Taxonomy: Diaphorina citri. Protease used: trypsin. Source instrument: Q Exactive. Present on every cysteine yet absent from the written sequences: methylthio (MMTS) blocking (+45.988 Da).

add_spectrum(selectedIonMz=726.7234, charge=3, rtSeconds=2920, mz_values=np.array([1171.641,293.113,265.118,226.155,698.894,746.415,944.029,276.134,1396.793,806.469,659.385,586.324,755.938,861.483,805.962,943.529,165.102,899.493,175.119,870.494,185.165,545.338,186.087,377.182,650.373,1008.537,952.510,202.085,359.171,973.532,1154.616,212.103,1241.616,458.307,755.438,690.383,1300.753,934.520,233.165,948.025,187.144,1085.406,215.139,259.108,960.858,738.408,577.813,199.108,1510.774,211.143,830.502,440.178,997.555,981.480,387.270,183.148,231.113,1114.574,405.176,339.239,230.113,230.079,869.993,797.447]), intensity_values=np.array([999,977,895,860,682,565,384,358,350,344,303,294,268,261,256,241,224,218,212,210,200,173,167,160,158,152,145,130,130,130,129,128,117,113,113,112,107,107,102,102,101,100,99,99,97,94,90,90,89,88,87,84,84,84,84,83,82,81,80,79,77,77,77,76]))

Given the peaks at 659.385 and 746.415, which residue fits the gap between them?
The spacing of 87.030 matches serine (S), whose residue mass is 87.032.

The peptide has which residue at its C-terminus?
Residue: arginine (R).

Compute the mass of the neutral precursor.
That works out to 2177.148 Da: (m/z − 1.00728) × 3.

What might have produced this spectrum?
  YEFQTLPKPTNLSNSAVLR, probability 0.99

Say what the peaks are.
| m/z | ion |
|---|---|
| 175.119 | y1 |
| 183.148 | int LP-CO |
| 187.144 | int TL-CO |
| 199.108 | int PT |
| 211.143 | int LP |
| 212.103 | int QT-H2O |
| 215.139 | int TL |
| 226.155 | int PK |
| 230.113 | int QT |
| 265.118 | a2 |
| 276.134 | int FQ |
| 293.113 | b2 |
| 339.239 | int LPK |
| 359.171 | int FQT-H2O |
| 377.182 | int FQT |
| 387.270 | y3 |
| 405.176 | int EFQ |
| 440.178 | b3 |
| 458.307 | y4 |
| 545.338 | y5 |
| 577.813 | y11-NH3²⁺ |
| 586.324 | y11²⁺ |
| 650.373 | y12²⁺ |
| 659.385 | y6 |
| 690.383 | y13-NH3²⁺ |
| 698.894 | y13²⁺ |
| 746.415 | y7 |
| 755.438 | y14²⁺ |
| 797.447 | y15-NH3²⁺ |
| 805.962 | y15²⁺ |
| 806.469 | y15²⁺ M+1 |
| 861.483 | y16-NH3²⁺ |
| 869.993 | y16²⁺ |
| 934.520 | y17-H2O²⁺ |
| 943.529 | y17²⁺ |
| 944.029 | y17²⁺ M+1 |
| 973.532 | y9 |
| 1154.616 | y11-NH3 |
| 1171.641 | y11 |
| 1396.793 | y13 |